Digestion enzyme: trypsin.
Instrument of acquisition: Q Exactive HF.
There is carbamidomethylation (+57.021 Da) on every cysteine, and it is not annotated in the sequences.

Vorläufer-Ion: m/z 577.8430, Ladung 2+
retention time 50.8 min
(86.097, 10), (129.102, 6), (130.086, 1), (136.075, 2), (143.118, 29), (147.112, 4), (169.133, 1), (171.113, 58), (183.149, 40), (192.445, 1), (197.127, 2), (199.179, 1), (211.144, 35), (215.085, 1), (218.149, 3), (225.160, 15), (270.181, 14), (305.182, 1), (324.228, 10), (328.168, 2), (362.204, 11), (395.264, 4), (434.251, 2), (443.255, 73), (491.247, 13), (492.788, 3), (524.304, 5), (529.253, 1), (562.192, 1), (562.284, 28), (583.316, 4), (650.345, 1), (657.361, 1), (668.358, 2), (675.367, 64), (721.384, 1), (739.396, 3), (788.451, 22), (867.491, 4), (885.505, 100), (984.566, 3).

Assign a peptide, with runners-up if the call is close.
GLVPLLAEGSAK (99%)

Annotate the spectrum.
147.112 y1, 218.149 y2, 305.182 y3, 362.204 y4, 491.247 y5, 562.284 y6, 675.367 y7, 788.451 y8, 885.505 y9, 443.255 y9^2, 984.566 y10, 492.788 y10^2, 171.113 b2, 270.181 b3, 129.102 y1-18, 130.086 y1-17, 657.361 y7-18, 867.491 y9-18, 434.251 y9-18^2, 143.118 a2, 169.133 internal-VP-28, 183.149 internal-PL-28, 197.127 internal-VP, 211.144 internal-PL, 324.228 internal-PLL, 395.264 internal-PLLA, 524.304 internal-PLLAE, 86.097 imm. L/I